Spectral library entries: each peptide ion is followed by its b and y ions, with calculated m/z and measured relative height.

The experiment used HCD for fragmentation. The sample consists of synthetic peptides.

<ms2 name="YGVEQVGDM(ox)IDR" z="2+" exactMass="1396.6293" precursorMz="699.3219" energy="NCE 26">
<x>722.31 821.38 949.44 1078.48 221.09 320.16 676.33 449.20 577.26 175.12 589.28 665.29 290.15 550.27 539.75 403.23 617.79 1234.57 475.22 1177.55 1223.52 411.19 733.35 848.38 1108.50</x>
<ab>100 43 30 29 22 20 20 19 17 9 9 8 7 7 6 4 4 4 3 3 3 2 2 2 2</ab>
<label>"y6" "y7" "y8" "y9" "b2" "b3" "b6" "b4" "b5" "y1" "y10^2" "y5" "y2" "y4" "y9^2" "y3" "y11^2" "y11" "y8^2" "y10" "b11" "y7^2" "b7" "b8" "b10"</label>
</ms2>

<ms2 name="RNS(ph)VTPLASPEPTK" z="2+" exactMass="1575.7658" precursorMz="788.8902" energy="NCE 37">
<x>345.21 147.11 248.16 571.31 658.34 271.15 939.51 848.40 638.27 729.38 919.44 474.26 1040.56 424.70</x>
<ab>100 39 22 21 12 10 10 6 5 5 4 3 3 2</ab>
<label>"y3" "y1" "y2" "y5" "y6" "b2" "y9" "b7" "b5" "y7" "b8" "y4" "y10" "b7^2"</label>
</ms2>

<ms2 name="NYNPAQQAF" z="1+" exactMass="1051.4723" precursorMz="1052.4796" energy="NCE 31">
<x>278.11 661.33 392.16 560.25 688.30 237.12 489.21</x>
<ab>100 93 36 23 21 20 17</ab>
<label>"b2" "y6" "b3" "b5" "b6" "y2" "b4"</label>
</ms2>

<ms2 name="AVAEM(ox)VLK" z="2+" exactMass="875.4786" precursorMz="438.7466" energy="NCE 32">
<x>706.38 171.11 635.34 260.20 506.30 147.11 359.27 805.45 242.15 353.69 403.23</x>
<ab>100 45 17 14 13 12 10 4 2 2 2</ab>
<label>"y6" "b2" "y5" "y2" "y4" "y1" "y3" "y7" "b3" "y6^2" "y7^2"</label>
</ms2>